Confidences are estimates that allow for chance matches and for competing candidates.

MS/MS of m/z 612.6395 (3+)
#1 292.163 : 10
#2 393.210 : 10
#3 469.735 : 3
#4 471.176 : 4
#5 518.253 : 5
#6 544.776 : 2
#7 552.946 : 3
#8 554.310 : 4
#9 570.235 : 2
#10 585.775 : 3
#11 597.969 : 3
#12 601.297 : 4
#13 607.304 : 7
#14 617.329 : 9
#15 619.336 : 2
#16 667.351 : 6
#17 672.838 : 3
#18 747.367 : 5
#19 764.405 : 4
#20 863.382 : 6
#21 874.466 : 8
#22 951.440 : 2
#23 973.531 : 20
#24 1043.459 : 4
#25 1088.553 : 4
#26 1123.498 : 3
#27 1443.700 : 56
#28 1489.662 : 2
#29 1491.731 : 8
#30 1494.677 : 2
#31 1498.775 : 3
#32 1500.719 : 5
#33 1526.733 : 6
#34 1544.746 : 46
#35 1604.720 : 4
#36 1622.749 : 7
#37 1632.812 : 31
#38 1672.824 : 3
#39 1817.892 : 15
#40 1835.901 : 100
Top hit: YKTPEEDVKEVEVDR
Confidence in the match: firm, 99%
Formula: C79H126N20O30; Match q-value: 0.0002; From protein: Collagen alpha-1(XII) chain (COL12A1, Q99715); Protein positions: 1600-1614; Protein's organism: Homo sapiens; Order not fixed by the main ion series: P4-E6, K9-E10, E12-R15
Explained peaks: 292.163 (b2), 393.210 (b3), 518.253 (y4), 544.776 (y9++), 570.235 (internal PEEDV), 601.297 (b5-H2O), 617.329 (y5), 863.382 (b7), 874.466 (y7), 973.531 (y8), 1088.553 (y9), 1443.700 (y12), 1526.733 (y13-H2O), 1544.746 (y13), 1672.824 (y14), 1835.901 (parent)

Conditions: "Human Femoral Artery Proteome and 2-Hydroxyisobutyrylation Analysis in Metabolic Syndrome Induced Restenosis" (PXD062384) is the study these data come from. Species: Homo sapiens. The proteins had been digested by trypsin. Mass spectrometer used: timsTOF Pro. These are deconvoluted peaks, so an ion of higher charge, the precursor included, can appear at its 1+ m/z.